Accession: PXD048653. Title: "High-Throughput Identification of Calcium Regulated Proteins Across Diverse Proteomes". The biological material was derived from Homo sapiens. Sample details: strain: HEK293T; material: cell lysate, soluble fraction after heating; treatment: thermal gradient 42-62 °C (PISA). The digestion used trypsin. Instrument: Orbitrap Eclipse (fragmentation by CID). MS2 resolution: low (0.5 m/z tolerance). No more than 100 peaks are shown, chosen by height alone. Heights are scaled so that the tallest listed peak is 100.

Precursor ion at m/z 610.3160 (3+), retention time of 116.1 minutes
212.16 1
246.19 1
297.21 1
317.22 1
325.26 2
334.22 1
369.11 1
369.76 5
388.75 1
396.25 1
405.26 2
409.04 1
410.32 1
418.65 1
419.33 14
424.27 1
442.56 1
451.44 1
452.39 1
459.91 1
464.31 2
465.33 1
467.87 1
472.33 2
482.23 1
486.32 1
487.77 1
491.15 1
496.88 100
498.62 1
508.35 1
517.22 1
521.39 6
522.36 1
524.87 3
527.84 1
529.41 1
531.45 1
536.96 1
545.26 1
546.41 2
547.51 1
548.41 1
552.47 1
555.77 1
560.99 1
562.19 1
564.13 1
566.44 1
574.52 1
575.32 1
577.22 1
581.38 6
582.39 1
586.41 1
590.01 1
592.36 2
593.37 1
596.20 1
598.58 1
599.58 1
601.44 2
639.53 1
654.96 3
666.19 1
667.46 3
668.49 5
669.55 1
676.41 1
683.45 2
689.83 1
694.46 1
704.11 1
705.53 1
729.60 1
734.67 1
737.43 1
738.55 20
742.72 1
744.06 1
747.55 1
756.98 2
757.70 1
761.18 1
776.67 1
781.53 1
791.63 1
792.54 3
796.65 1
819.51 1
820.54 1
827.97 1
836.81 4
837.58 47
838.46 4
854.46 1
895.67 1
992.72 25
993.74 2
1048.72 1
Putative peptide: (tmtpro)-C(cam)SDAVPGGLFGFAAR [very high, 99%]
Calculated monoisotopic mass: 1827.9262 Da
Precursor mass error: -0.0 ppm
Share of listed intensity explained: 46%
Bonds covered: 8 of 14
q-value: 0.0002
Protein: Gem-associated protein 5 (GEMIN5, Q8TEQ6)
Taxon: Homo sapiens
Observed mass: 1827.926 Da
Assignments: 369.76 (b4²⁺) | 419.33 (b5²⁺ or y8²⁺) | 464.31 (y4) | 521.39 (y5) | 522.36 (y5 M+1) | 524.87 (b8²⁺) | 581.38 (b9²⁺) | 654.96 (b10²⁺) | 667.46 (b3) | 668.49 (y6) | 669.55 (y6 M+1) | 738.55 (b4) | 792.54 (b13²⁺) | 837.58 (b5) | 992.72 (y10) | 993.74 (y10 M+1)